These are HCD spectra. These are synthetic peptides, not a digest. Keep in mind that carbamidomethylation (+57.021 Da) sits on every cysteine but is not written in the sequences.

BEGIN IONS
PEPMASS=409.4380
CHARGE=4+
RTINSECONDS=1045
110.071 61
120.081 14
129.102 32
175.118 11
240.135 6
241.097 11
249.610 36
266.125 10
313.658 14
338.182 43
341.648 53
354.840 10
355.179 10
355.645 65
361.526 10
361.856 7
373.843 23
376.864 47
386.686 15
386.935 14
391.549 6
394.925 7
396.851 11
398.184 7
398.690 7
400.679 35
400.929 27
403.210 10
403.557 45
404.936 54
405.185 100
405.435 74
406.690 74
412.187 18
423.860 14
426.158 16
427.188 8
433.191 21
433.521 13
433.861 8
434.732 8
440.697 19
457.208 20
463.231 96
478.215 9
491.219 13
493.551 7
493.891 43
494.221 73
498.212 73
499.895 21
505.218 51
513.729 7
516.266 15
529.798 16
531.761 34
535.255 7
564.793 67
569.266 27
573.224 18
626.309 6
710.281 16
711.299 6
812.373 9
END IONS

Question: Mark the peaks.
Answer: imm. H = 110.071; imm. F = 120.081; y(1) = 175.118; y(3)-NH3(2+) = 241.097; y(3)(2+) = 249.610; b(2) = 266.125; y(4)(2+) = 313.658; y(2) = 338.182; y(8)(3+) = 354.840; b(5)(2+) = 355.645; prec-H2O(4+) = 404.936; prec-NH3(4+) = 405.185; prec-NH3(4+)+i = 405.435; y(6)(2+) = 406.690; b(6)(2+) = 412.187; b(3) = 426.158; b(10)(3+) = 433.191; b(7)(2+) = 440.697; y(10)(3+) = 457.208; y(7)(2+) = 463.231; y(3) = 498.212; y(11)(3+) = 499.895; b(8)(2+) = 505.218; y(8)(2+) = 531.761; b(9)(2+) = 569.266; b(4) = 573.224; y(4) = 626.309; b(5) = 710.281; y(6) = 812.373

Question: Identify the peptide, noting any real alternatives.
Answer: HQCFHIGEKCYR
Est. probability: 99%
Other possibilities: nothing close

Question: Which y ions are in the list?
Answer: y1, y2, y3, y4, y6, y7, y8, y10 and y11.

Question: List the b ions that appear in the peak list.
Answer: b2, b3, b4, b5, b6, b7, b8, b9 and b10.

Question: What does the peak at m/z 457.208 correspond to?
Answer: The identity of the m/z 457.208 peak is y(10)(3+): the last 10 residues (CFHIGEKCYR), charge 3+.